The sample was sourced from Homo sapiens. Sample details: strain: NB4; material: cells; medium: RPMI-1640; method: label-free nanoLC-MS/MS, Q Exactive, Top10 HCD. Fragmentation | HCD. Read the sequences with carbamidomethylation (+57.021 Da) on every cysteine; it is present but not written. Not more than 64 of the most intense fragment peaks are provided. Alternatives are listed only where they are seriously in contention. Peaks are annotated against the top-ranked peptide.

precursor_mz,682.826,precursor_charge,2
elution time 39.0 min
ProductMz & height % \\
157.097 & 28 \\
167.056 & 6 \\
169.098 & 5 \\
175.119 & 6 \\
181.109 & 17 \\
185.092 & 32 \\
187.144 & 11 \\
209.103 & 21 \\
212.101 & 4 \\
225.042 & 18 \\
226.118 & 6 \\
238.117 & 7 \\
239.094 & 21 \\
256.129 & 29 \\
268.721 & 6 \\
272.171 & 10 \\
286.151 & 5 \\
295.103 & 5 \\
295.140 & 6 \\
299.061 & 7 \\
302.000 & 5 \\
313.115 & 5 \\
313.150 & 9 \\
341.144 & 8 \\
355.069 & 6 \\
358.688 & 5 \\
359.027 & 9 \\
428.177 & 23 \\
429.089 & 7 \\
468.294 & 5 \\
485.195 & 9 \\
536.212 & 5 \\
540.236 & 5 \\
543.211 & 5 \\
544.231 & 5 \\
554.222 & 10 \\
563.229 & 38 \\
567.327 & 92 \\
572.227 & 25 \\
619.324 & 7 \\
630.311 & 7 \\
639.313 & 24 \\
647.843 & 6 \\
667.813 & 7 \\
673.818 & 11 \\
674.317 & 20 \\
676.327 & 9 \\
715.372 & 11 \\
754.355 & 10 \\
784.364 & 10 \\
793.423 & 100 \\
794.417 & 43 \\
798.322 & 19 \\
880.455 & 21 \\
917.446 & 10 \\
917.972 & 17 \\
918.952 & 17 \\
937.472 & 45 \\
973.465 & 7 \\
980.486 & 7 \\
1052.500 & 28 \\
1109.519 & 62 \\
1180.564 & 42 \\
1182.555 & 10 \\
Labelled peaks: 175.12 [y1+]; 272.17 [y2+]; 567.33 [y5+]; 793.42 [y7+]; 880.46 [y8+]; 937.47 [y9+]; 1052.50 [y10+]; 1109.52 [y11+]; 1180.56 [y12+]; 639.31 [y13++]; 185.09 [b2+]; 256.13 [b3+]; 313.15 [b4+]; 428.18 [b5+]; 485.20 [b6+]; 572.23 [b7+]; 798.32 [b9+]; 630.31 [y13-H2O++]; 238.12 [b3-H2O+]; 295.14 [b4-H2O+]; 554.22 [b7-H2O+]; 157.10 [a2+]; 673.82 [prec-H2O++]; 674.32 [prec-NH3++]; 169.10 [internal PA]; 226.12 [internal PAG]; 341.14 [internal PAGD]
Matches: {"SPAGDGSPEPPTPR": "very strong, 99%"}
Modified residues: none | Calculated mass: 1363.6368 Da | Share of listed intensity explained: 64% | Measured neutral mass: 1363.637 Da